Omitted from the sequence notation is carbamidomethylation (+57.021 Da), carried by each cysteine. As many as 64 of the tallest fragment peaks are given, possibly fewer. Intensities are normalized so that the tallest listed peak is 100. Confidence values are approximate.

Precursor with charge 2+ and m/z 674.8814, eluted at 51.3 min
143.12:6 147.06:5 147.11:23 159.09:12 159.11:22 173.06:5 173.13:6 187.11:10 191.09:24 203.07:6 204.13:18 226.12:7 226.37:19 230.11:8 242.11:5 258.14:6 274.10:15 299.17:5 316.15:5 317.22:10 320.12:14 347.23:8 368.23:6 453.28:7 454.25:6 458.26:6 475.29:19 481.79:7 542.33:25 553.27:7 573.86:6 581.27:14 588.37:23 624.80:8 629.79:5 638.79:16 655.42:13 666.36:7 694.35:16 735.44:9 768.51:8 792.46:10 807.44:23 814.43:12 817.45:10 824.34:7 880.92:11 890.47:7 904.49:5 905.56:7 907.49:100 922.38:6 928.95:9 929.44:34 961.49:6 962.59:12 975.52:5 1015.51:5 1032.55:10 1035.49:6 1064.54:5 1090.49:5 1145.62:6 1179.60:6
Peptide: SDALGHILPQLGK
Match confidence: very strong
Modifications: none; Molecular formula: C60H101N17O18; Calculated monoisotopic mass: 1347.7510 Da; Precursor mass error: -2.1 ppm; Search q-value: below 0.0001; Taxon: Homo sapiens; Order not fixed by the main ion series: S1-D2
Interpreted peaks:
- 147.11: y1
- 204.13: y2
- 317.22: y3
- 542.33: y5
- 655.42: y6
- 768.51: y7
- 905.56: y8
- 453.28: y8²⁺
- 962.59: y9
- 481.79: y9²⁺
- 573.86: y11²⁺
- 203.07: b2
- 274.10: b3
- 581.27: b6
- 694.35: b7
- 807.44: b8
- 904.49: b9
- 1032.55: b10
- 187.11: y2-NH3
- 1015.51: b10-NH3
- 553.27: a6
- 666.36: a7
- 299.17: QLG internal

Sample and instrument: The sample was sourced from Homo sapiens. Conditions of this sample: strain: MCF7; material: cells; extract: pan-14-3-3 immunoprecipitation. Proteins were proteolysed with trypsin. MS2 spectra: HCD, acquired on Orbitrap Exploris 480.